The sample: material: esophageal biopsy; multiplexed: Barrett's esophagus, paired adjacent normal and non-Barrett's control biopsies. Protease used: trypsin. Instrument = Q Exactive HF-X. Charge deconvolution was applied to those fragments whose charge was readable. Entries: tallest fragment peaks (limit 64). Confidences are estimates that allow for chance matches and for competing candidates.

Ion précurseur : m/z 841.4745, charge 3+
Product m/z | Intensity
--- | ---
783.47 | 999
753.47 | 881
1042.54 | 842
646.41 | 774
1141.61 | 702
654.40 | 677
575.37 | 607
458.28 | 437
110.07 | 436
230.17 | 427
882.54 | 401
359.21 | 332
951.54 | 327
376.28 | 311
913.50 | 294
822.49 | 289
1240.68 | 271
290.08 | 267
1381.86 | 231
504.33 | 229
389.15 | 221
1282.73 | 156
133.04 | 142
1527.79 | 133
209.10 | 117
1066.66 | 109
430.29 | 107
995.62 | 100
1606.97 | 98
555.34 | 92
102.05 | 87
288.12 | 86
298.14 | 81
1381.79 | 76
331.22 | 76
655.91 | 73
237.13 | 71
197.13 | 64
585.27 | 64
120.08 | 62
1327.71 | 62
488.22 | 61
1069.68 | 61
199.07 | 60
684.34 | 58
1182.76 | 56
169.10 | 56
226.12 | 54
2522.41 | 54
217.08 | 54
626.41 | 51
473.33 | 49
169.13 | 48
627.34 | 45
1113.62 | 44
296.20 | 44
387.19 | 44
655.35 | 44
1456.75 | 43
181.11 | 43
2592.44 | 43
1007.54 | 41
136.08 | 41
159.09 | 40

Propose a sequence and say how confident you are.
(+229.16)-EVPVVC(+57.02)EVVSEAIVHAAQK(+229.16)
P(correct): 99%

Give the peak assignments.
m/z 783.47: y5
m/z 753.47: b5
m/z 1042.54: b7
m/z 646.41: y4
m/z 1141.61: b8
m/z 654.40: b4
m/z 575.37: y3
m/z 458.28: b2
m/z 110.07: imm H
m/z 230.17: tag ion
m/z 882.54: y6
m/z 359.21: b1
m/z 376.28: y1
m/z 913.50: b6
m/z 1240.68: b9
m/z 290.08: C(+57.02)E internal
m/z 504.33: y2
m/z 389.15: VC(+57.02)E internal
m/z 1282.73: y10
m/z 133.04: imm C(cam)
m/z 1527.79: b12
m/z 209.10: HA internal
m/z 1066.66: y8
m/z 430.29: a2
m/z 995.62: y7
m/z 555.34: b3
m/z 102.05: imm E
m/z 288.12: SEA internal
m/z 1381.79: y11
m/z 331.22: a1
m/z 237.13: VH internal
m/z 197.13: VP internal
m/z 585.27: PVVC(+57.02)E internal
m/z 1327.71: b10
m/z 488.22: VVC(+57.02)E internal
m/z 199.07: SE-H2O internal
m/z 684.34: PVVC(+57.02)EV internal
m/z 2522.41: prec
m/z 217.08: SE internal
m/z 626.41: a4
m/z 169.13: VP-CO internal
m/z 1113.62: a8
m/z 296.20: VPV internal
m/z 387.19: VSEA internal
m/z 1456.75: b11
m/z 181.11: HA-CO internal